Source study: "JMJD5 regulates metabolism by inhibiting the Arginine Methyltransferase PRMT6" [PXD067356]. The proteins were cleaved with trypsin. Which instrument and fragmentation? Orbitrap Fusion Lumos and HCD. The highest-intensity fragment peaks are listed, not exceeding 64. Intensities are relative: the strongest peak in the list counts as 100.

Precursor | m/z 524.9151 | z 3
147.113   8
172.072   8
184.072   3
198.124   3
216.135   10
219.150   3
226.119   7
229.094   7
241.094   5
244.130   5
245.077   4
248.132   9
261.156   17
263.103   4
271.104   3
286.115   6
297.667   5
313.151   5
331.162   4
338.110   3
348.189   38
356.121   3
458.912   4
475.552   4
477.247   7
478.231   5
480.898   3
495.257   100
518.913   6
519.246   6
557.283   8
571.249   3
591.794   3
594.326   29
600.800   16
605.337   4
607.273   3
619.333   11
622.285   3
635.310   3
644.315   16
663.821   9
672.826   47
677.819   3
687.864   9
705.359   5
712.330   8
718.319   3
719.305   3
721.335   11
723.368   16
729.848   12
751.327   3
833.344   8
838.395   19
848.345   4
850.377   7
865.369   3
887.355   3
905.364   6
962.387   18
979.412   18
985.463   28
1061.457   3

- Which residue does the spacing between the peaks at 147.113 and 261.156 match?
  The gap amounts to 114.043; the matching residue is asparagine (N) at residue mass 114.043.

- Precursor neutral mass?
  Using (m/z − 1.00728) × 3, the mass is 1571.723 Da.

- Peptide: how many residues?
  It contains 15 residues.

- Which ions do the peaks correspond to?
  y(4) (495.257) | y(12)^2+ (672.826) | y(3) (348.189) | y(5) (594.326) | y(8) (985.463) | y(7) (838.395) | b(10)-17 (962.387) | b(10) (979.412) | y(2) (261.156) | y(11)^2+ (644.315) | y(6) (723.368) | y(10)^2+ (600.800) | y(13)^2+ (729.848) | y(13)-17^2+ (721.335) | int. SK (216.135) | y(12)-18^2+ (663.821) | y(4)^2+ (248.132) | y(1) (147.113) | int. GN (172.072) | y(9)^2+ (557.283) | b(9)-17 (833.344) | b(3) (229.094) | b(9) (850.377) | y(4)-18 (477.247) | parent-18^3+ 13C (519.246) | parent-18^3+ (518.913) | b(4) (286.115) | y(2)-17 (244.130) | y(4)-17 (478.231) | y(6)-18 (705.359) | y(5)^2+ (297.667) | int. FD (263.103) | int. DE (245.077) | y(3)-17 (331.162) | int. SK-18 (198.124) | b(7)-17 (571.249) | b(5)-17 (356.121) | b(8)-17 (718.319) | y(10)-18^2+ (591.794) | y(11)-18^2+ (635.310) | b(11)-17 (1061.457)

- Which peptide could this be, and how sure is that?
  GGNGSSKFDEVFSNK [almost certain]

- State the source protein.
  Wings apart-like protein homolog (WAPL, Q7Z5K2, Homo sapiens), residues 13 to 27; it is shared, with other genes numbering 1.

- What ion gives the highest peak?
  m/z 495.257 = y(4); the last 4 residues (FSNK), charge 1+.

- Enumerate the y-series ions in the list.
  y1, y2, y3, y4, y5, y6, y7, y8, y9, y10, y11, y12 and y13.